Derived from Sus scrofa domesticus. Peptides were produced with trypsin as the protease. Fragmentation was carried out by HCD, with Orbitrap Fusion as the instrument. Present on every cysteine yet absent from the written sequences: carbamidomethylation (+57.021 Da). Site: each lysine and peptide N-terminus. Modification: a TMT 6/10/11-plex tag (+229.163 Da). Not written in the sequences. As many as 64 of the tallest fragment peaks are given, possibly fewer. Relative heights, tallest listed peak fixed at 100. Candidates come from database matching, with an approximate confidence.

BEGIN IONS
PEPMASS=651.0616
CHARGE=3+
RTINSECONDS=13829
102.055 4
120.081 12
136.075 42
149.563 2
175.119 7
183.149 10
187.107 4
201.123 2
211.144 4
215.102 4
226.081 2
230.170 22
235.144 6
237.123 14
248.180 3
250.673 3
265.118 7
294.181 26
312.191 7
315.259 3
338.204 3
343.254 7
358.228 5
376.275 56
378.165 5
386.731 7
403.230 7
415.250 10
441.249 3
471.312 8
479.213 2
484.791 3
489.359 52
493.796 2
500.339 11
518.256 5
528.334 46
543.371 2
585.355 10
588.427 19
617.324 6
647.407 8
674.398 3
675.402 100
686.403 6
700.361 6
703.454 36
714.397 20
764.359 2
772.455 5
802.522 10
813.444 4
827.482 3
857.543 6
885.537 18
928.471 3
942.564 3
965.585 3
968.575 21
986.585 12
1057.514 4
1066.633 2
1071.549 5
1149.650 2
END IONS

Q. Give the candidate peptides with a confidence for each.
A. QGIFPITYVDVIK - 0.99

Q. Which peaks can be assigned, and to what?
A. 675.402 (b4), 376.275 (y1), 489.359 (y2), 528.334 (b3), 136.075 (Imm-Y), 703.454 (y4), 294.181 (internal PIT-18), 230.170 (cleaved tag), 968.575 (b7-18), 588.427 (y3), 885.537 (b6), 237.123 (internal TY-28), 986.585 (b7), 120.081 (Imm-F), 500.339 (a3), 415.250 (b2), 802.522 (y5), 183.149 (internal PI-28), 647.407 (a4), 265.118 (internal TY), 312.191 (internal PIT), 857.543 (a6), 772.455 (b5), 358.228 (b1), 378.165 (internal YVD), 187.107 (internal VD-28), 211.144 (internal PI), 215.102 (internal VD), 965.585 (y6), 479.213 (internal TYVD), 1149.650 (b8), 1066.633 (y7)
Likely co-fragmented peptide: LQNEIEDLM[+15.9949]VDVER/3 at m/z 650.00, with 175.119 (y1), 403.230 (y3), 471.312 (b2), 518.256 (y4), 585.355 (b3), 617.324 (y5), 714.397 (b4), 764.359 (y6), 827.482 (b5), 1071.549 (b7)